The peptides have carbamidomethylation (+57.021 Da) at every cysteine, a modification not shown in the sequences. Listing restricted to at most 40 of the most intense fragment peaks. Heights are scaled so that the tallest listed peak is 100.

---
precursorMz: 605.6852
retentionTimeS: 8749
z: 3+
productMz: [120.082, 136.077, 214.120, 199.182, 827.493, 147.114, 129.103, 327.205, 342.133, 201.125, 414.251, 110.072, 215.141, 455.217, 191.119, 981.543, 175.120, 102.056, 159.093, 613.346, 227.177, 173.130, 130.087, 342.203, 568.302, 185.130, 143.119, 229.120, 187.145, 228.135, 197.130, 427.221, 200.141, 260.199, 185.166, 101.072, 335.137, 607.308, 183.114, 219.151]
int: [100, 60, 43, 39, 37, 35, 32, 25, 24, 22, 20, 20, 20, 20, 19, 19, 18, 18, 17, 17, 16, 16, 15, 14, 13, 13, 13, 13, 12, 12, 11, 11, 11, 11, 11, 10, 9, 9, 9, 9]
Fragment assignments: {"Imm-E": 102.06, "y1-H2O": 129.10, "y1-NH3": 130.09, "Imm-Y": 136.08, "y1": 147.11, "y3++": 187.15, "b2": 214.12, "y2": 260.20, "b3": 327.21, "YGN internal": 335.14, "PED internal": 342.13, "DIL internal": 342.20, "y7++": 414.25, "PEDI internal": 455.22, "PEDIL internal": 568.30, "y7": 827.49}
Suggested sequence: VNLIYGNLTPEDILLK
Probability: 0.90
PTMs: none | Calculated mass: 1814.0190 Da | Precursor error: +8.2 ppm | Backbone bonds with an ion: 6 of 15 | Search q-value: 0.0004 | Organism: Candida albicans | Measured neutral mass: 1814.034 Da | Order not fixed by the main ion series: V1-N2, I4-T9, P10-I13

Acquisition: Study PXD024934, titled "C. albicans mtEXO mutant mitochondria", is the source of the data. The origin of the sample is Candida albicans. The sample: material: isolated mitochondria; extract: FASP trypsin digest. The digesting enzyme was trypsin. MS/MS on LTQ Orbitrap Elite, fragmentation by HCD.